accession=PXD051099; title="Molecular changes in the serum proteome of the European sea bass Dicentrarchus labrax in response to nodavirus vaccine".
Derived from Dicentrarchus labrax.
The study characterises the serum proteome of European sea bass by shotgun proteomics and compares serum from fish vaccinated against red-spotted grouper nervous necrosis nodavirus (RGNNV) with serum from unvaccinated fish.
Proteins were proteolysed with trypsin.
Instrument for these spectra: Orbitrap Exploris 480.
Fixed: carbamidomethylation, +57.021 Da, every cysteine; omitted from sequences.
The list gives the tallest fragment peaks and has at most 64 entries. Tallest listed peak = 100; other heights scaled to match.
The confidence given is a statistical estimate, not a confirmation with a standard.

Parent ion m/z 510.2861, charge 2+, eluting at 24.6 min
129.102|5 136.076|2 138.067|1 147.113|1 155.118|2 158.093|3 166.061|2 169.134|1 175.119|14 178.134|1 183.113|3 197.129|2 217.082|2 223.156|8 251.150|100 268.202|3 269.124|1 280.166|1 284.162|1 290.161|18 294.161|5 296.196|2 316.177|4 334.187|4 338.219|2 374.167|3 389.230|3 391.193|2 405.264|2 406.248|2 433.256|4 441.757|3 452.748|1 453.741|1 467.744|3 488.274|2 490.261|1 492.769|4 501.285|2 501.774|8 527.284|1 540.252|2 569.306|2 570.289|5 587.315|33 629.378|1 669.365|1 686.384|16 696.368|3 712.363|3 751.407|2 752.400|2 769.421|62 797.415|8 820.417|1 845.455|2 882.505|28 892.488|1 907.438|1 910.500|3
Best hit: HLT(-h2o)VPVSER
Assignment confidence: fairly high
Mods: dehydration on T3; Theoretical neutral mass: 1018.5560 Da; Error: +1.6 ppm; Explained intensity: 81%; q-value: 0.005; Measured neutral mass: 1018.558 Da; Residues whose order the peaks leave open: S7-E8
Identified fragments: 251.15 [b(2)] | 769.42 [y(7)] | 587.32 [y(5)] | 882.51 [y(8)] | 686.38 [y(6)] | 175.12 [y(1)] | 501.77 [precursor-17^2] | 223.16 [a(2)] | 294.16 [y(5)^2] | 570.29 [y(5)-17] | 316.18 [b(3)-18] | 433.26 [b(4)] | 334.19 [b(3)] | 374.17 [y(3)-17] | 158.09 [y(1)-17] | 183.11 [T(-h2o)V internal] | 441.76 [y(8)^2] | 405.26 [a(4)] | 752.40 [y(7)-17] | 751.41 [y(7)-18] | 391.19 [y(3)] | 501.29 [precursor-18^2] | 569.31 [y(5)-18] | 197.13 [LT(-h2o) internal] | 845.46 [b(8)] | 296.20 [LT(-h2o)V internal] | 217.08 [SE internal] | 155.12 [T(-h2o)V-28 internal] | 169.13 [LT(-h2o)-28 internal] | 629.38 [b(6)] | 284.16 [PVS internal] | 280.17 [T(-h2o)VP internal] | 490.26 [y(4)]